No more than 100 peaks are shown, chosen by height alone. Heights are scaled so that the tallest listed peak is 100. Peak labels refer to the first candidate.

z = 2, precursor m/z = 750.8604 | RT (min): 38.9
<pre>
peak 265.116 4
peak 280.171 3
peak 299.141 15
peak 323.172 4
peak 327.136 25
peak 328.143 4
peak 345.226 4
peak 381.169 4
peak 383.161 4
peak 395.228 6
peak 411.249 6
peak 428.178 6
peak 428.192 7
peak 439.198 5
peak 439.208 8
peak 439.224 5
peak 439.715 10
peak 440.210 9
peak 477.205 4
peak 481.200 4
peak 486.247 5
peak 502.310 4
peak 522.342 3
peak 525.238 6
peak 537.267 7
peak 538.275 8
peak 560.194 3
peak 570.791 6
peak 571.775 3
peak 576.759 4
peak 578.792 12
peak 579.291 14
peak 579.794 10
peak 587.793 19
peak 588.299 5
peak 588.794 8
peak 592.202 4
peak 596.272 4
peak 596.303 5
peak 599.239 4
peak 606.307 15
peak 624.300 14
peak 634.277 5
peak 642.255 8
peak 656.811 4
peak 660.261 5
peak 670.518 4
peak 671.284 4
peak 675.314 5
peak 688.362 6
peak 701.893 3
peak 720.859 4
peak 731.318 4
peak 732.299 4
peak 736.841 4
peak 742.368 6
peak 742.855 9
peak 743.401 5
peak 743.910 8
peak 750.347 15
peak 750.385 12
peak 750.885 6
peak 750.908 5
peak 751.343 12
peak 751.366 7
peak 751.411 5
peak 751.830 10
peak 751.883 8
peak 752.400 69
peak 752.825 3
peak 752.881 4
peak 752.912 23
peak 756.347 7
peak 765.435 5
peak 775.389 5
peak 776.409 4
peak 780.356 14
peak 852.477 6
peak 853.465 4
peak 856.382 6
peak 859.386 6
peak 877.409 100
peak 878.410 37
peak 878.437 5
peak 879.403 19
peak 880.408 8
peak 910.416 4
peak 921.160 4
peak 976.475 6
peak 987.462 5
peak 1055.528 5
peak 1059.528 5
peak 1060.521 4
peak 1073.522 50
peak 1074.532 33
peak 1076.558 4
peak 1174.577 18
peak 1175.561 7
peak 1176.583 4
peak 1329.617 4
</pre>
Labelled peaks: y6 606.307 | y7 780.356 | y8 877.409 | y8²⁺ 439.208 | y9 976.475 | y10 1073.522 | y10²⁺ 537.267 | y11 1174.577 | y11²⁺ 587.793 | b2 327.136 | b3 428.178 | b4 525.238 | b5 624.300 | y10-H2O 1055.528 | y11-H2O²⁺ 578.792 | a2 299.141 | YT internal 265.116 | TPVP internal 395.228 | PC(+71.04)ESAT internal 660.261 | y11-H2O²⁺+i 579.291 | y11-H2O²⁺+2i 579.794 | y11²⁺+i 588.299 | y8+i 878.410 | y10+i 1074.532
Match: YYTPVPC(+71.04)ESATAK
Probability correct: 99%
Close rivals: n/a
Chemical formula: C67H101N15O22S
Matched intensity: 46%
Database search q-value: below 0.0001
Source protein: Signal transducer and activator of transcription 5B (STAT5B, P51692)
Location: 682-694
Organism: Homo sapiens
Precursor neutral mass: 1499.706 Da
Residues whose order the peaks leave open: E8-K13

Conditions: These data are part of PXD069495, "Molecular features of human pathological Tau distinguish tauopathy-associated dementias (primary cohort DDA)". Sample from Homo sapiens. Protease used: trypsin. Measurements were performed with timsTOF Pro as the instrument.